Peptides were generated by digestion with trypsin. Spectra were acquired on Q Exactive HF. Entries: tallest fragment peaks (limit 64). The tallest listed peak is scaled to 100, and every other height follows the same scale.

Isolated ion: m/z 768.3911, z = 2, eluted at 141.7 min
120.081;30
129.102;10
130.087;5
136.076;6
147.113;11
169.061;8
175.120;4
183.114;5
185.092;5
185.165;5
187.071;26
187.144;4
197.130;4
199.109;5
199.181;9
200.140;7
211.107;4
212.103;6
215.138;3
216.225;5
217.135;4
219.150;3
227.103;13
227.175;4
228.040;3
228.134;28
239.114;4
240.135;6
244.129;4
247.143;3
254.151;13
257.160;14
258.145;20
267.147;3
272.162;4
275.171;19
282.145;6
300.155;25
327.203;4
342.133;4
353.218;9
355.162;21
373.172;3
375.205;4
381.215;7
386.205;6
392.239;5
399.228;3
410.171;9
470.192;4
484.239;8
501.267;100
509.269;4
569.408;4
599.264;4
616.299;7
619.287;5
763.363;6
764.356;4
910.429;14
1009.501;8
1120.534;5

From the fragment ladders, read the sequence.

Precursor m/z 768.3911, charge 2+, neutral mass 1534.768 Da.

Reading from the C-terminal end, the y series starts at water plus a proton (19.018):
y1 147.113: +128.095 = K
y2 275.171: +128.058 = Q
y4 501.267: +226.096 = maybe E + P; order not shown
y5 616.299: +115.032 = D
y6 763.363: +147.064 = F
y7 910.429: +147.066 = F
y8 1009.501: +99.072 = V
From the final y ion to the whole peptide (MH+): 526.27 = a gap of unknown composition

Start at 1.007 (a proton) and follow the b series from the N-terminus:
b ion 187.071: +186.064 = maybe W, or A + D, or E + G; order not shown
b ion 300.155: +113.084 = L/I
b ion 399.228: +99.073 = V

From b 399.228, y 1009.501 and the neutral mass: 128.05 = Q

So far the sequence reads (186.064 Da)LVQVFFD(226.096 Da)QK, with masses in place of the unread parts. L is written for L/I.

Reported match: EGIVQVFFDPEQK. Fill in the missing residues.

186.064: EG, 186.064 by calculation
226.096: PE, 226.095 by calculation
The whole peptide comes to 1534.767 Da, against 1534.768 measured.

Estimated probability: 0.99
Ions assigned:
immonium F	120.081
y1-H2O	129.102
y1-NH3	130.087
y1	147.113
b2-H2O	169.061
b2	187.071
int(PE-CO)	199.109
int(VQ-CO)	200.140
int(VF-CO)	219.150
int(PE)	227.103
int(VQ)	228.134
int(VF)	247.143
y2-H2O	257.160
y2-NH3	258.145
a3	272.162
y2	275.171
b3-H2O	282.145
b3	300.155
int(VQV)	327.203
int(PEQ)	355.162
int(QVF)	375.205
b4-H2O	381.215
y3-H2O	386.205
b4	399.228
int(FFD)	410.171
int(DPEQ)	470.192
y4-NH3	484.239
y4	501.267
b5-H2O	509.269
y5-NH3	599.264
y5	616.299
y6	763.363
y7	910.429
y8	1009.501
y9-NH3	1120.534